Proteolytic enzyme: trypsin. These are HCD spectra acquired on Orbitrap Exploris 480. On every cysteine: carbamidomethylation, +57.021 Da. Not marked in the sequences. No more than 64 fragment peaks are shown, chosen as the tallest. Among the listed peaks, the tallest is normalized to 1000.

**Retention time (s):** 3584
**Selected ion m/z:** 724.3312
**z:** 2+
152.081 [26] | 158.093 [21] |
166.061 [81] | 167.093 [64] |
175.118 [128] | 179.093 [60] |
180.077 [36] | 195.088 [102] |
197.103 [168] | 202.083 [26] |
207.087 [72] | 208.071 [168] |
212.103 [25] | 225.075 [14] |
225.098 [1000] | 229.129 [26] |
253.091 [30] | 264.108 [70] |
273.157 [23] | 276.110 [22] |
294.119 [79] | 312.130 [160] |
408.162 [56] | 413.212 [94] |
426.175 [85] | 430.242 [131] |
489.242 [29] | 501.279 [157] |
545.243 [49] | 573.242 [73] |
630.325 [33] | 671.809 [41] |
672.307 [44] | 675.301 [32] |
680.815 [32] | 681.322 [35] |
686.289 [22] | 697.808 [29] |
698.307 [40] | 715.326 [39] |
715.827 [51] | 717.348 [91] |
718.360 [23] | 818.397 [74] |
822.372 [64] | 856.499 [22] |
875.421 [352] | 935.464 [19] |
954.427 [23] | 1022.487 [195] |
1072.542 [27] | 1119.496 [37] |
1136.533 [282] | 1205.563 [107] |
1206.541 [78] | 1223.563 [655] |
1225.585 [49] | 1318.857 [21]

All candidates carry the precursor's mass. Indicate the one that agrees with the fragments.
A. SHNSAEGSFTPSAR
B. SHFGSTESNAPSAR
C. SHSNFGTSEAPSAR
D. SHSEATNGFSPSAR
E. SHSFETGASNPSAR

Answer: C
Matched b and y ions: 7 for A, 6 for B, 15 for C, 7 for D and 7 for E.

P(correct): 99%
Fragment assignments: b2 at 225.098; y12 at 1223.563; y9 at 875.421; y11 at 1136.533; y10 at 1022.487; a2 at 197.103; b3 at 312.130; y5 at 501.279; y4 at 430.242; y1 at 175.118; y12-H2O at 1205.563; y4-NH3 at 413.212; y7 at 717.348; b4 at 426.175; b3-H2O at 294.119; y12-NH3 at 1206.541; y8 at 818.397; b5 at 573.242; b2-H2O at 207.087; b4-H2O at 408.162; precursor-NH3^2+ at 715.827; a5 at 545.243; y13-NH3^2+ at 672.307; y13-H2O^2+ at 671.809; precursor-H2O^2+ at 715.326; y11-NH3 at 1119.496; y13^2+ isotope at 681.322; y6 at 630.325; y13^2+ at 680.815; y2-NH3 at 229.129; int(SN) at 202.083; y1-NH3 at 158.093